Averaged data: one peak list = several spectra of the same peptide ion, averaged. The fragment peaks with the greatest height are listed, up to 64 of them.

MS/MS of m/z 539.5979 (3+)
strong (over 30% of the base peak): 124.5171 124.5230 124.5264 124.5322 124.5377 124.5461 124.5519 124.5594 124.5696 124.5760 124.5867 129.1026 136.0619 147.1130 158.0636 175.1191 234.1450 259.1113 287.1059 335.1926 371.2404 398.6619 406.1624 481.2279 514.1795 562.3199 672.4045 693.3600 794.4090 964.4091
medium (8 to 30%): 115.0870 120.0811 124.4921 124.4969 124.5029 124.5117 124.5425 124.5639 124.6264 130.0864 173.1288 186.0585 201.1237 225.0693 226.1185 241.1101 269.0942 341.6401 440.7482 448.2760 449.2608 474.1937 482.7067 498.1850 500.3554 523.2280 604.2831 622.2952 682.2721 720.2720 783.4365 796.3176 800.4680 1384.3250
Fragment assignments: 175.1191 is y1 +R, 500.3554 is y4 +LVL, 672.4045 is y6 +GD, 800.4680 is y7 +Q, 449.2608 is y8²⁺ +P, 720.2720 is b6, 783.4365 is y7-NH3, 440.7482 is y8-NH3²⁺
First choice: STTH(ph)NVPQGDLVLR 90%
PTMs: phosphorylation on H4; Elemental formula: C65H110N21O25P; Monoisotopic mass: 1615.7719 Da; Intensity explained: 9%; Protein: Acyl-CoA thioester hydrolase YciA (yciA, P0A8Z0); Position in protein: 2-15; Protein's organism: Escherichia coli

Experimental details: Species sampled: Escherichia coli. Dissociation method: HCD.